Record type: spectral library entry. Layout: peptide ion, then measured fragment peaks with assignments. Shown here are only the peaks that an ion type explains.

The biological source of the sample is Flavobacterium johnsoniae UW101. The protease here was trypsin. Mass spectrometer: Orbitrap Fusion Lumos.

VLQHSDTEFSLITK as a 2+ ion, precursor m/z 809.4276
147.113 44 y1
185.165 25 a2
213.160 18 b2
215.140 5 int(IT)
230.150 18 y2-H2O
242.150 7 int(LQ)
248.161 100 y2
266.124 10 int(QH)
341.218 11 b3
361.245 41 y3
450.283 12 a4
474.328 12 y4
478.278 16 b4
561.362 7 y5
563.761 10 b10-H2O++
565.312 9 b5
572.768 7 b10++
639.323 38 y11++
680.335 16 b6
694.352 50 y12-H2O++
694.844 41 y12-NH3++
759.897 14 y13++
781.387 8 b7
800.423 13 p-H2O++
837.473 7 y7
910.429 30 b8
938.525 22 y8
1053.547 23 y9
1057.494 19 b9
1122.563 9 y10-H2O
1126.517 43 b10-H2O
1140.577 95 y10
1144.523 31 b10
1239.603 42 b11-H2O
1257.613 30 b11
1277.638 68 y11
1370.695 21 b12
1388.679 16 y12-NH3
Match confidence: almost certain, 99%

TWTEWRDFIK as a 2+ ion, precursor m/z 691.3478
120.080 21 F immonium
129.102 21 y1-H2O
130.086 15 y1-NH3
147.112 46 y1
159.092 7 W immonium
233.164 19 int(FI-CO)
260.139 67 a2
260.197 8 y2
261.159 10 int(FI)
288.134 37 b2
407.266 7 y3
432.738 6 y6++
640.823 13 y9++
860.401 7 b6
864.472 24 y6
975.432 19 b7
993.515 20 y7
1094.561 100 y8
1122.502 22 b8
1207.583 14 a9
1235.582 17 b9
Match confidence: almost certain, 99%

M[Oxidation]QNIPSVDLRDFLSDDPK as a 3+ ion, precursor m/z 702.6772
185.092 2 int(PS)
200.139 6 int(NI-CO)
212.103 4 b2-CH4SO
226.155 14 y2-H2O
228.134 1 int(NI)
243.109 1 int(QN)
244.165 100 y2
258.091 2 b2-H2O
259.075 7 b2-NH3
276.101 24 b2
326.146 6 b3-CH4SO
356.194 1 int(QNI)
359.193 4 y3
372.134 2 b3-H2O
373.118 4 b3-NH3
390.144 23 b3
399.188 4 int(PSVD)
439.230 3 b4-CH4SO
475.233 9 a4
486.201 1 b4-NH3
503.228 11 b4
561.252 2 y5
603.312 7 y10++
753.878 2 y13++
754.378 2 y13++ isotope
793.398 3 y14-H2O++
802.402 31 y14++
821.401 2 y7
858.945 4 y15++
907.447 1 y16-NH3++
915.964 4 y16++
971.484 2 y17-NH3++
971.983 3 y17-NH3++ isotope
1205.613 3 y10
1603.789 4 y14
1604.793 5 y14 isotope
Match confidence: almost certain, 99%